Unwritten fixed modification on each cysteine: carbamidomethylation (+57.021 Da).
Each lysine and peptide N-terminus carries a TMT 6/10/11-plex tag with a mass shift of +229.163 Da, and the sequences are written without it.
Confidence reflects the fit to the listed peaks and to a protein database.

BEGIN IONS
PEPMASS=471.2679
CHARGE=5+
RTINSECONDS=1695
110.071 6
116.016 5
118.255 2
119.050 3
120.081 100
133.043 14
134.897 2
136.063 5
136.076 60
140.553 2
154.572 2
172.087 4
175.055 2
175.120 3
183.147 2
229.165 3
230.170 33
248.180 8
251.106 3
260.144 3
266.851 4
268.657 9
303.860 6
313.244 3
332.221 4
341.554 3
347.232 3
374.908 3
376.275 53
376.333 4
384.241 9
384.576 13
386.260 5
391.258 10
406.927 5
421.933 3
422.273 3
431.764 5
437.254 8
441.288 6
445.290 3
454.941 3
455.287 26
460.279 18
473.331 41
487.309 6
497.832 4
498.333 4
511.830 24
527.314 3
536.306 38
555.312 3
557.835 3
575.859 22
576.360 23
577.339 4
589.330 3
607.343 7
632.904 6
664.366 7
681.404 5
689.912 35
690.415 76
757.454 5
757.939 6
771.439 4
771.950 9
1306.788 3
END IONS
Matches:
#1 KGHQLQLDYFGACK (99%)
Elemental formula: C98[13C]12H173N24[15N]3O27S; Theoretical neutral mass: 2351.3029 Da; Precursor mass error: +0.1 ppm; Organism: Homo sapiens; Neutral mass: 2351.303 Da; Stretches of unproven order: K1-H3
Fragment matches: 376.275 = y1+ | 536.306 = y2+ | 268.657 = y2++ | 607.343 = y3+ | 664.366 = y4+ | 391.258 = b3++ | 455.287 = b4++ | 303.860 = b4+++ | 511.830 = b5++ | 341.554 = b5+++ | 575.859 = b6++ | 384.241 = b6+++ | 421.933 = b7+++ | 689.912 = b8++ | 460.279 = b8+++ | 771.439 = b9++ | 260.144 = y2-NH3++ | 589.330 = y3-H2O+ | 681.404 = b8-NH3++ | 110.071 = Imm-H | 120.081 = Imm-F | 133.043 = Imm-C(cam) | 136.076 = Imm-Y | 230.170 = tag ion | 384.576 = b6+++ 13C | 576.360 = b6++ 13C

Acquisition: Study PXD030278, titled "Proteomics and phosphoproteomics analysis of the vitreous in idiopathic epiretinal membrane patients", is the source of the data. Organism of origin: Homo sapiens. Recorded for this sample: material: vitreous humor. Digestion: trypsin. For these measurements the instrument was Orbitrap Exploris 480 and fragmentation was done by HCD.